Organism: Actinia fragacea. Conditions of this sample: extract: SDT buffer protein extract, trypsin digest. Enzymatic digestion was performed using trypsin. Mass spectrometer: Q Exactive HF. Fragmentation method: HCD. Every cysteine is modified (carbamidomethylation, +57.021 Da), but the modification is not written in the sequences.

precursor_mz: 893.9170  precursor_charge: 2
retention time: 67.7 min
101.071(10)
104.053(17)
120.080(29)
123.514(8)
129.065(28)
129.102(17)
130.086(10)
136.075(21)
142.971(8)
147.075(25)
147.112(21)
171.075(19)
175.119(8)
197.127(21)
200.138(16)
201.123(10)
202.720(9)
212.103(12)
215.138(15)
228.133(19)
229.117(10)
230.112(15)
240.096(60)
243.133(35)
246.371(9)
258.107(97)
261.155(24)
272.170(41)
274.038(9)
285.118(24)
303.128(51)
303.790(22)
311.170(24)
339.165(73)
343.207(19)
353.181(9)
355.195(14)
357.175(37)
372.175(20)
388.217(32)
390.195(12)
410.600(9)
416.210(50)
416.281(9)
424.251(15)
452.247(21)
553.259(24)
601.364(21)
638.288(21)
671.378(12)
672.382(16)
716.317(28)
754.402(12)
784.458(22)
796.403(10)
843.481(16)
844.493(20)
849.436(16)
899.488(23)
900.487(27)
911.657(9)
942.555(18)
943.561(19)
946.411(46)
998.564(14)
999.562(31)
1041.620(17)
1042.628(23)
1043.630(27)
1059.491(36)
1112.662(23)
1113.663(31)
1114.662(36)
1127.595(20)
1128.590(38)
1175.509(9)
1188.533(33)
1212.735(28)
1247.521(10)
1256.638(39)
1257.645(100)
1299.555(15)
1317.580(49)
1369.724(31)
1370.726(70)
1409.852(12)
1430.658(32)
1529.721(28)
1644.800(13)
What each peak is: {"147.112": "y1+ +K", "261.155": "y2+ +N", "390.195": "y3+ +E", "553.259": "y4+ +Y", "716.317": "y5+ +Y", "946.411": "y7+ +TE", "1059.491": "y8+ +L", "1188.533": "y9+ +E", "1317.580": "y10+ +E", "1430.658": "y11+ +L", "1529.721": "y12+ +V", "258.107": "b2+ +EQ", "357.175": "b3+ +V", "129.102": "y1-H2O+", "130.086": "y1-NH3+", "1299.555": "y10-H2O+", "240.096": "b2-H2O+", "339.165": "b3-H2O+", "452.247": "b4-H2O+", "230.112": "a2+", "372.175": "int LEE", "101.071": "Imm-Q", "136.075": "Imm-Y"}
Interpretation: EQVLEELTEYYENK
Certainty: 99%
Lower-ranked matches: n/a
Theoretical neutral mass: 1785.8309 Da; Precursor mass error: -6.4 ppm; Explained intensity: 33%; Cleavages seen: 11 of 13; Stretches of unproven order: E1-Q2, T8-E9